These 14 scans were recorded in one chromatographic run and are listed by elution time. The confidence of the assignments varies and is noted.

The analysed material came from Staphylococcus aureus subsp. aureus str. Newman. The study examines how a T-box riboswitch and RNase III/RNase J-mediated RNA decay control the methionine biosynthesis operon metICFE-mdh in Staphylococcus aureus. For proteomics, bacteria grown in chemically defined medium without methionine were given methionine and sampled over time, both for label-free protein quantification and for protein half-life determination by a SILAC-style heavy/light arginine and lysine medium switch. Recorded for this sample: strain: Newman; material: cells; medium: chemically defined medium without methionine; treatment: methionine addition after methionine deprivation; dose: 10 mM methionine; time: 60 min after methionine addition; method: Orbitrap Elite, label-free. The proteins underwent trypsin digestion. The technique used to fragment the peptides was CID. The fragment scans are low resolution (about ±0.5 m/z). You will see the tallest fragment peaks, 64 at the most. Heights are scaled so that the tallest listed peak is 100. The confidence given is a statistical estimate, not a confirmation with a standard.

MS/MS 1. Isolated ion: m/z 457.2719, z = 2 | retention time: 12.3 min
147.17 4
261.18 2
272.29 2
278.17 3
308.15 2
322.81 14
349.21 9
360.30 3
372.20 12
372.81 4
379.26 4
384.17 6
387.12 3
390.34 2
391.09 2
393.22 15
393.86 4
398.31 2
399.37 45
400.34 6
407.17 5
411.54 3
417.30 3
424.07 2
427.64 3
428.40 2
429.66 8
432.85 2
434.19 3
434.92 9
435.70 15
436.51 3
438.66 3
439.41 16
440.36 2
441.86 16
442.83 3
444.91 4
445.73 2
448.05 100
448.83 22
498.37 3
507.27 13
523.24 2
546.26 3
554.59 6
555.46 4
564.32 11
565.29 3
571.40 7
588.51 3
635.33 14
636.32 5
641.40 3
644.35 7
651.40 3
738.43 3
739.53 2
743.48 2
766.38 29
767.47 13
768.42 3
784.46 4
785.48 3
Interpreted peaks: 147.17 is y1, 360.30 is y3, 507.27 is y4, 644.35 is y5, 322.81 is y5 2+, 743.48 is y6, 372.20 is y6 2+, 407.17 is b4, 767.47 is b7, 379.26 is a4, 448.05 is precursor-H2O 2+, 768.42 is b7 iso1
Putative peptide: GIVHFGRK, 85%
Precursor error: -0.1 ppm; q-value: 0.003

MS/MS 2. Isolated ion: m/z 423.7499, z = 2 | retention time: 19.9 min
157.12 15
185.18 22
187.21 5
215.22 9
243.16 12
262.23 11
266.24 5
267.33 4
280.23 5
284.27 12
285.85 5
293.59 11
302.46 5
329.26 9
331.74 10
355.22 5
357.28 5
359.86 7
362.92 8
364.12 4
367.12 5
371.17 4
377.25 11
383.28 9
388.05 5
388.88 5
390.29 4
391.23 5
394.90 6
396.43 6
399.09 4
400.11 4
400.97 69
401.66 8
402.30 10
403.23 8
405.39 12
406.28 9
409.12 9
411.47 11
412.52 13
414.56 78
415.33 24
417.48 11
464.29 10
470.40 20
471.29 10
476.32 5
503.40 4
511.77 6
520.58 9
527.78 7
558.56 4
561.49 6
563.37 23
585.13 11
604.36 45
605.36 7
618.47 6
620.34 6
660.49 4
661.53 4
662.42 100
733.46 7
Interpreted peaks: 377.25 is y3, 464.29 is y4, 563.37 is y5, 662.42 is y6, 331.74 is y6 2+, 185.18 is b2, 284.27 is b3, 383.28 is b4, 470.40 is b5, 266.24 is b3-H2O, 157.12 is a2, 414.56 is precursor-H2O 2+
Putative peptide: AIVVSTEK, 75%

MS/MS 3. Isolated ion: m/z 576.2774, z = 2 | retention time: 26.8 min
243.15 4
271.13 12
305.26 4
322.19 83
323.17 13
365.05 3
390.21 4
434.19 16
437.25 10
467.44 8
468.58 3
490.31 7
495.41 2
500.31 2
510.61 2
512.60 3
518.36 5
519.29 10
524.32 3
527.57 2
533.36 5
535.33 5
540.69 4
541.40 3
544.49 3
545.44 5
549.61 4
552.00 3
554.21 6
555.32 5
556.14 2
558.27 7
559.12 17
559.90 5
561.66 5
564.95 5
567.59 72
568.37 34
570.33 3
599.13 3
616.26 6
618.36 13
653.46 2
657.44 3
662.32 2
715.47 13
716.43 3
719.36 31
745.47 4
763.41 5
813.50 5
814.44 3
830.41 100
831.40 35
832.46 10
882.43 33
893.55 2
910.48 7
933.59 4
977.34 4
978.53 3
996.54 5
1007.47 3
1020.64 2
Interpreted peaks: 322.19 is y2, 437.25 is y3, 715.47 is b6, 830.41 is b7, 305.26 is y2-NH3, 535.33 is y4-NH3, 567.59 is precursor-H2O 2+, 716.43 is b6 iso1, 831.40 is b7 iso1
Putative peptide: RDITNDDFR, 45%

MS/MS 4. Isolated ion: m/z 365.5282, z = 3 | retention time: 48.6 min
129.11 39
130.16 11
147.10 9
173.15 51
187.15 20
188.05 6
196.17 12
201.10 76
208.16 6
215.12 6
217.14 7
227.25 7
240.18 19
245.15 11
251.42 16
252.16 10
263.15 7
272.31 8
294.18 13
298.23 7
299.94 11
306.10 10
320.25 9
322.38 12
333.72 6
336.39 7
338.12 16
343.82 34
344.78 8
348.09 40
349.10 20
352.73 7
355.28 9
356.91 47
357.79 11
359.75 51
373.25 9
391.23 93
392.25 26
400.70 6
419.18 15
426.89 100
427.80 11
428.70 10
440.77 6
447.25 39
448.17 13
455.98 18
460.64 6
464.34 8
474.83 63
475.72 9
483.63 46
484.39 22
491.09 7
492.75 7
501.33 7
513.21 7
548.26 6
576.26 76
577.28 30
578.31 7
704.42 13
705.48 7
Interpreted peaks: none made
Putative peptide: unidentified

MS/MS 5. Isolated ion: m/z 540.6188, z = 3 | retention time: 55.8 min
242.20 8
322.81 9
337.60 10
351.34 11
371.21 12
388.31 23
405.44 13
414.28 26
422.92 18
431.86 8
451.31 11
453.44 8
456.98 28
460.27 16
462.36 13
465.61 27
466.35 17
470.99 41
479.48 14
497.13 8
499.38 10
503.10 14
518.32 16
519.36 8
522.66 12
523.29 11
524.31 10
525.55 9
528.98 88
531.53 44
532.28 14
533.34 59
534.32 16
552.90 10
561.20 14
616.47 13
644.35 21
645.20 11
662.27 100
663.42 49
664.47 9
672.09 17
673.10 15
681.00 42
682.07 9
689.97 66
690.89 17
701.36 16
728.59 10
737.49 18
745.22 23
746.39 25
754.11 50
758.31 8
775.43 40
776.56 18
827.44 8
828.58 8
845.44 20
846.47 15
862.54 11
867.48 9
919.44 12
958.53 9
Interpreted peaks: 561.20 is y10 2+, 371.21 is b3, 499.38 is b4, 479.48 is b8 2+, 532.28 is y5-NH3
Putative peptide: EKLQNSKENALMSK, 45%

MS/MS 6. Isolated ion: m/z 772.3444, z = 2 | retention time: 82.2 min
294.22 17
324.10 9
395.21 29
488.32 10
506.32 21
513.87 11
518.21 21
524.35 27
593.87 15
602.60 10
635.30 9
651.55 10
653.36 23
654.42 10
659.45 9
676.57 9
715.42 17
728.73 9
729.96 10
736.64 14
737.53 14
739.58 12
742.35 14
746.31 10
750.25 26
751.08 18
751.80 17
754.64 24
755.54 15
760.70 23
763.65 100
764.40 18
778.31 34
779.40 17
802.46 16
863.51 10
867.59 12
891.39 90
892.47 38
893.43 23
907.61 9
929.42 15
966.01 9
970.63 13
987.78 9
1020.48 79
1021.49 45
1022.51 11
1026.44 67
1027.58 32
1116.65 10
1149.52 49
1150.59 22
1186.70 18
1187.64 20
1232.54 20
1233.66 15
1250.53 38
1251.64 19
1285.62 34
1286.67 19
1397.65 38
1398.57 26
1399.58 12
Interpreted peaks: none made
Putative peptide: none found

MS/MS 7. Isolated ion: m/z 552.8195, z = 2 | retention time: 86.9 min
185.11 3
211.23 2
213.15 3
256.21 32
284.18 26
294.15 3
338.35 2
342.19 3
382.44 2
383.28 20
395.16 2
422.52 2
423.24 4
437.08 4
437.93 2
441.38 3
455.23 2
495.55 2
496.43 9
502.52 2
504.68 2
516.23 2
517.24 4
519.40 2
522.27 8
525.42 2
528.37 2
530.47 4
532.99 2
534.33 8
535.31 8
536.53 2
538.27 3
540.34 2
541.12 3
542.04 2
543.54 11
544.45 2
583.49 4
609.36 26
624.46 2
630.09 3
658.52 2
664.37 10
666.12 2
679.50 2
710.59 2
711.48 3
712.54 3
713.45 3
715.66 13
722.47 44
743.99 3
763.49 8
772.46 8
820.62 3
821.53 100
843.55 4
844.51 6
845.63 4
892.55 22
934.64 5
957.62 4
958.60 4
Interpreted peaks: 664.37 is y5, 763.49 is y6, 892.55 is y7, 496.43 is y8 2+, 213.15 is b2, 342.19 is b3, 441.38 is b4, 958.60 is b8, 423.24 is b4-H2O
Putative peptide: LVEVFEQLK, 90%
Precursor error: +1.6 ppm; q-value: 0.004

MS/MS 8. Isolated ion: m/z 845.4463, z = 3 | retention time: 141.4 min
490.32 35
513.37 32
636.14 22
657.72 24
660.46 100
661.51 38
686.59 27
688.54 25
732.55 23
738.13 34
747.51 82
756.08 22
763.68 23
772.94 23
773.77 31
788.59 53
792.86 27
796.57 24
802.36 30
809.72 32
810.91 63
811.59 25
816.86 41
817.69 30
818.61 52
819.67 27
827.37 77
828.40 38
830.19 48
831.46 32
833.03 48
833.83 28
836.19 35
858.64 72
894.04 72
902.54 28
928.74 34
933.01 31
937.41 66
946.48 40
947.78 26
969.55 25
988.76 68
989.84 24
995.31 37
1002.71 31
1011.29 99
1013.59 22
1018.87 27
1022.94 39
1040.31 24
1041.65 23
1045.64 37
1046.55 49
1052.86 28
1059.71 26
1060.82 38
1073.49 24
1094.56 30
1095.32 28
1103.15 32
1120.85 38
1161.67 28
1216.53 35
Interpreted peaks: none made
Putative peptide: unidentified

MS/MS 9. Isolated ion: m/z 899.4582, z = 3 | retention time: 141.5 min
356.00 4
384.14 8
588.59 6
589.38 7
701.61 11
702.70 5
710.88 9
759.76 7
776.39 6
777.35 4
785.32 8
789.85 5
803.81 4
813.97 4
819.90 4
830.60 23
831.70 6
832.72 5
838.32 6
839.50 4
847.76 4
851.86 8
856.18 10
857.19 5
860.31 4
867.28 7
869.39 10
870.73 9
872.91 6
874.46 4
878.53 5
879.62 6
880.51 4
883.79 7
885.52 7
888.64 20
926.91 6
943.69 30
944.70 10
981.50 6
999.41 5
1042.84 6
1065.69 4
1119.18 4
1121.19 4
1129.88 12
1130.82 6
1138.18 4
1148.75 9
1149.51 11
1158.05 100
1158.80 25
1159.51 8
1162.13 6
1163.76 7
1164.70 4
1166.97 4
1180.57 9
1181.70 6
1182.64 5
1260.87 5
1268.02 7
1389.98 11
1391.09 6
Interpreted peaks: none made
Putative peptide: not identified

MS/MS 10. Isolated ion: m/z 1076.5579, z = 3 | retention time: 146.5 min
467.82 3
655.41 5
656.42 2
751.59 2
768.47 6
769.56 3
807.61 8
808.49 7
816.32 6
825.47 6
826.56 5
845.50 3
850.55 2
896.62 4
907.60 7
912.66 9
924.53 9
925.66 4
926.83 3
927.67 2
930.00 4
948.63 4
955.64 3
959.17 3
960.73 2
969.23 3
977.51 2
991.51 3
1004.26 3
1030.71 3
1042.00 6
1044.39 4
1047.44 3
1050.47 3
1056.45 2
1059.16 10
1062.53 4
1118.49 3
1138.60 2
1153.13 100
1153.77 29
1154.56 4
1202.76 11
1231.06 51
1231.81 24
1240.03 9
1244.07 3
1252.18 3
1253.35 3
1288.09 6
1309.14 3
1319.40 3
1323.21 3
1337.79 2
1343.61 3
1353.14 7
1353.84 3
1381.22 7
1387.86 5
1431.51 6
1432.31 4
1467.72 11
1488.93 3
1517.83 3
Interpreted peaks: none made
Putative peptide: unknown

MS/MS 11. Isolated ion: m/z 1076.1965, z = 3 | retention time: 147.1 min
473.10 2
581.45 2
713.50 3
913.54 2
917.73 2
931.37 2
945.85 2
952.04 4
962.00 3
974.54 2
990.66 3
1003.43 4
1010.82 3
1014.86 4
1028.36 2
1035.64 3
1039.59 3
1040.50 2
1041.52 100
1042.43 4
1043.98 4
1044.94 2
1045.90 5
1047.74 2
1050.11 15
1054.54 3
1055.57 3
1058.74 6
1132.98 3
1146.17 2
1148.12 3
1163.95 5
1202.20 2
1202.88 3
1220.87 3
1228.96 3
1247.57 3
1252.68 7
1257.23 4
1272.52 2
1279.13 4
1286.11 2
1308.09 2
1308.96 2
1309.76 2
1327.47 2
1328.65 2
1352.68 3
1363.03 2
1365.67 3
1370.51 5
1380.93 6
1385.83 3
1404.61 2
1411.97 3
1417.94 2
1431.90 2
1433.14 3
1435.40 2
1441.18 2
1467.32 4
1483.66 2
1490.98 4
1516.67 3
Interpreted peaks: none made
Putative peptide: unassigned

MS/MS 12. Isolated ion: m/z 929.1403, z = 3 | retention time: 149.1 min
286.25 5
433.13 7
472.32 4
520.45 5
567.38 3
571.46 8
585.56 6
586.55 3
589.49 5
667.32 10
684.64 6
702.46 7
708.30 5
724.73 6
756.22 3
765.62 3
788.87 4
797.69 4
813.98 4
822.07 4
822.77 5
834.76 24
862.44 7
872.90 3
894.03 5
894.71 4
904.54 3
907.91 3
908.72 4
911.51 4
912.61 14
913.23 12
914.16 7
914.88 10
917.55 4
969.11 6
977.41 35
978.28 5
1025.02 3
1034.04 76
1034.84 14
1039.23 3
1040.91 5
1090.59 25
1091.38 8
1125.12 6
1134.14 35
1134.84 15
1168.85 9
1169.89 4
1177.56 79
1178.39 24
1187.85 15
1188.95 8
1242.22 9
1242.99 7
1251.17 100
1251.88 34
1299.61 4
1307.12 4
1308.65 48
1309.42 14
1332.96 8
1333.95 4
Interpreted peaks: none made
Putative peptide: unassigned

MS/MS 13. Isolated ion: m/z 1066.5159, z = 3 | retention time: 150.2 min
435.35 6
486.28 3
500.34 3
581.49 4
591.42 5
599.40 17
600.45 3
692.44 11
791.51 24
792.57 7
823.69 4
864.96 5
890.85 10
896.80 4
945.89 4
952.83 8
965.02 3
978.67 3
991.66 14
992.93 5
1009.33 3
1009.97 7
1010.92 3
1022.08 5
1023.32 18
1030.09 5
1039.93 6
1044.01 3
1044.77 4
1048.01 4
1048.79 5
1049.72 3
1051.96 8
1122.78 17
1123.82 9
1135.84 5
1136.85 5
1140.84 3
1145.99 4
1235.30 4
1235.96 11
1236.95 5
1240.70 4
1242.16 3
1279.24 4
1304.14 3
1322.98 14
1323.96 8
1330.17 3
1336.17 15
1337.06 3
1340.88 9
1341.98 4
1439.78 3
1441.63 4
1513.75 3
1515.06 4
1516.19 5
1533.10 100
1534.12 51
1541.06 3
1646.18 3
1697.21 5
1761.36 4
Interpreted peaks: 1140.84 is y22 2+, 1533.10 is b15, 1009.97 is b21 2+, 692.44 is b6-H2O, 1235.96 is y24-H2O 2+ or y24-NH3 2+, 1534.12 is b15 iso1
Putative peptide: HYSHKGHASVINGSGNGNSGGWKKPGYWSK, 25%

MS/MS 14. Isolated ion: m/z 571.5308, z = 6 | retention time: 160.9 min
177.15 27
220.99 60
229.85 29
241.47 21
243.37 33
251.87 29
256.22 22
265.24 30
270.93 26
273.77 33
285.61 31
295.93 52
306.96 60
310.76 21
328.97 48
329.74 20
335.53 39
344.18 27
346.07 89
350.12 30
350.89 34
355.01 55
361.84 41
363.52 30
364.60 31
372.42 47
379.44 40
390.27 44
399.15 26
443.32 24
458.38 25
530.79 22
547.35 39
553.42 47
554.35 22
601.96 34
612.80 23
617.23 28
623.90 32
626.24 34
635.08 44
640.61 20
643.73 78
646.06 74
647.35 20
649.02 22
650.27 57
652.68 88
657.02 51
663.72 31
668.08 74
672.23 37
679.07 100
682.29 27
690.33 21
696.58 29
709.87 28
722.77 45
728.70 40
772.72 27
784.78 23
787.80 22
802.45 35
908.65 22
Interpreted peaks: none made
Putative peptide: no peptide assigned